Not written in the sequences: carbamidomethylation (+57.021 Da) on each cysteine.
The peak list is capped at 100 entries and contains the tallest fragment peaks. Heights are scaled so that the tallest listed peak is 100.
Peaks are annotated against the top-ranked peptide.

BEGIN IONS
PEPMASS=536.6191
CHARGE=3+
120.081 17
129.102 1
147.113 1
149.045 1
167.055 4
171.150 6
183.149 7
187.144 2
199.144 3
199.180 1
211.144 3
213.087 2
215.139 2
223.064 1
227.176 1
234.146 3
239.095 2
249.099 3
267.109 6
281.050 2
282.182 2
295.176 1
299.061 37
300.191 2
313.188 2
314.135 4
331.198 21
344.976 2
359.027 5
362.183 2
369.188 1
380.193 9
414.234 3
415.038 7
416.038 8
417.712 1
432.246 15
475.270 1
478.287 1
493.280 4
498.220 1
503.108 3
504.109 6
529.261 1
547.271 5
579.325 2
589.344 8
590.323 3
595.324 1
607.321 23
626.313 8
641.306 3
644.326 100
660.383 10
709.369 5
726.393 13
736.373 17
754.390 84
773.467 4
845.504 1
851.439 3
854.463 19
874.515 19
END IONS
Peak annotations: [(147.113, "y1 +K"), (234.146, "y2 +S"), (331.198, "y3 +P"), (432.246, "y4 +T"), (547.271, "y5 +D"), (644.326, "y6 +P"), (854.463, "y8 +PL"), (267.109, "b2 +EH"), (380.193, "b3 +L"), (493.280, "b4 +L"), (607.321, "b5 +N"), (754.390, "b6 +F"), (851.439, "b7 +P"), (129.102, "y1-H2O"), (313.188, "y3-H2O"), (414.234, "y4-H2O"), (529.261, "y5-H2O"), (626.313, "y6-H2O"), (249.099, "b2-H2O"), (362.183, "b3-H2O"), (475.270, "b4-H2O"), (736.373, "b6-H2O"), (369.188, "b6-NH3²⁺"), (417.712, "b7-NH3²⁺"), (579.325, "a5"), (726.393, "a6"), (183.149, "int. PL-CO"), (199.180, "int. LL-CO"), (211.144, "int. PL"), (213.087, "int. PD"), (227.176, "int. LL"), (314.135, "int. PDT"), (498.220, "int. PDTPS"), (120.081, "Imm-F")]
Match: EHLLNFPLPDTPSK (confidence 99%)
Modifications: none
Chemical formula: C74H114N18O22
Calculated monoisotopic mass: 1606.8355 Da
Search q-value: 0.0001
Species: Trichoplusia ni
Neutral mass: 1606.835 Da
Stretches of unproven order: E1-H2

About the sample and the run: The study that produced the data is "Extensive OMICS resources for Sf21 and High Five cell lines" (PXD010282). Species in the dataset: Spodoptera frugiperda and Trichoplusia ni. The sample: strain: High Five; material: cells; extract: tryptic peptides, high pH reversed-phase prefractionated; method: MaxQuant Andromeda peak list, HCD FTMS. Enzyme: trypsin. The software merged each recognised isotope cluster into one peak at charge 1.